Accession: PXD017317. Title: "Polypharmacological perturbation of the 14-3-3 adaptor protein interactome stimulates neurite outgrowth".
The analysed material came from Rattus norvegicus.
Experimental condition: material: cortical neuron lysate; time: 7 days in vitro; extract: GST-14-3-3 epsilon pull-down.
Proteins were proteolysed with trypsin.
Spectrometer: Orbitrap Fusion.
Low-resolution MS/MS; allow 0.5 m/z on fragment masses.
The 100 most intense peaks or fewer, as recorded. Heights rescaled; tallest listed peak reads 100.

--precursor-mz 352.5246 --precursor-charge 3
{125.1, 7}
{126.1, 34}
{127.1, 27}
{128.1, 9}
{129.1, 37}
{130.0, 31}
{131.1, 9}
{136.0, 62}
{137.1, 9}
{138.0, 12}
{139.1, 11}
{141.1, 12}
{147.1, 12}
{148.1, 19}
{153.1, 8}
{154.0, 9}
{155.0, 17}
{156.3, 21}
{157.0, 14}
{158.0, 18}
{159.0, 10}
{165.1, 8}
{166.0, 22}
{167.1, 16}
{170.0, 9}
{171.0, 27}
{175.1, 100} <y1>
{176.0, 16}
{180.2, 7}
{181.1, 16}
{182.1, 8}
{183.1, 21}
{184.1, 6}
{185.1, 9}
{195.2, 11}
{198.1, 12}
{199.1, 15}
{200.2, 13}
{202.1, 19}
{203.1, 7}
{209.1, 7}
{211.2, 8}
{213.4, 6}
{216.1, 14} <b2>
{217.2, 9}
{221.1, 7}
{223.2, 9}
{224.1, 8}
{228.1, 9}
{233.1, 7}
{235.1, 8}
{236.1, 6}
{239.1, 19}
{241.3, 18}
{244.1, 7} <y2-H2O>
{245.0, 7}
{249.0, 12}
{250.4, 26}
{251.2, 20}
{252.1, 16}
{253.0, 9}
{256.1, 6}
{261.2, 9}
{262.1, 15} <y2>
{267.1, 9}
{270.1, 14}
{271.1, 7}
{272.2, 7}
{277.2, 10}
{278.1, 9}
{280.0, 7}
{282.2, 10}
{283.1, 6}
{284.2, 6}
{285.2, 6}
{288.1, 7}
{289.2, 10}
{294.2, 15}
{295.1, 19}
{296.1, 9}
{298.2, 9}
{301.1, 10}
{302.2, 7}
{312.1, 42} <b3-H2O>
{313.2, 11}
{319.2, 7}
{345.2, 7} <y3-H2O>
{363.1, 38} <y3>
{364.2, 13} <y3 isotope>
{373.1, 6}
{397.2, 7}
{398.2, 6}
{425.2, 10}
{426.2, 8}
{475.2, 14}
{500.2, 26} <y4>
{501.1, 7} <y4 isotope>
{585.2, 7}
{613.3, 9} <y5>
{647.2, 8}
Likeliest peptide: QSNLLHTSR, 0.99
Monoisotopic mass: 1054.5520 Da | Precursor mass error: +0.0 ppm | Bond coverage: 6 of 8 | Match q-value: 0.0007 | Measured neutral mass: 1054.552 Da